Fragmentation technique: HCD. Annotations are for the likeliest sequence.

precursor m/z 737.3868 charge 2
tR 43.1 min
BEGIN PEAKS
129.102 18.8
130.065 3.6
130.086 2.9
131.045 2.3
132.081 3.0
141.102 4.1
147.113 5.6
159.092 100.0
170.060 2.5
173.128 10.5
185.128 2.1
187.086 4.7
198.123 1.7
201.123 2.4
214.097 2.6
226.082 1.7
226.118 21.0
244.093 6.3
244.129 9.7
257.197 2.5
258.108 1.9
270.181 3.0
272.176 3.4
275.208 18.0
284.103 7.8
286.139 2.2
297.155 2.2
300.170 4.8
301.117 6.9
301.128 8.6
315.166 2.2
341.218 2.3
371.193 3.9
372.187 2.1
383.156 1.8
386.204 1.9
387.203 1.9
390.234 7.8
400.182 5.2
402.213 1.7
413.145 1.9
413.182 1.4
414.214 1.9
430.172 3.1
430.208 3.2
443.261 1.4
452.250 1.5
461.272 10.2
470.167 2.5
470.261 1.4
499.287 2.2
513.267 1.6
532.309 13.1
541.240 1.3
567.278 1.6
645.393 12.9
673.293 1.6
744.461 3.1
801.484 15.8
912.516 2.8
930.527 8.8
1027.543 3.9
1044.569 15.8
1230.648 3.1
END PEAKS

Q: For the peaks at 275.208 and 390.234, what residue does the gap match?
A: A difference of 115.026 is observed; it matches aspartate (D), residue mass 115.027.

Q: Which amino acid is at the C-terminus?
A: Lysine (K)

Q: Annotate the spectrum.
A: y1 +K (147.113) | y2 +K (275.208) | y3 +D (390.234) | y4 +A (461.272) | y5 +A (532.309) | y6 +L (645.393) | y7 +V (744.461) | y8 +G (801.484) | y9 +E (930.527) | y10 +N (1044.569) | y11 +W (1230.648) | b1 +(carb)-S (131.045) | b2 +L (244.129) | b3 +W (430.208) | b5 +NE (673.293) | y1-H2O (129.102) | y1-NH3 (130.086) | y2-H2O (257.197) | y4-H2O (443.261) | y9-H2O (912.516) | y10-NH3 (1027.543) | b2-H2O (226.118) | a3 (402.213) | int(LA) (185.128) | int(NE-H2O) (226.082) | int(NE) (244.093) | int(AAD) (258.108) | int(GVL) (270.181) | int(LW-CO) (272.176) | int(EGV) (286.139) | int(LW) (300.170) | int(WN) (301.128) | int(ADK) (315.166) | int(GVLA) (341.218) | int(LAAD) (371.193) | int(AADK) (386.204) | int(NEGV) (400.182) | int(LWN) (414.214) | int(WNE) (430.172) | imm W (159.092)

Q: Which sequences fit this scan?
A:
1. (carb)-SLWNEGVLAADKK (99%)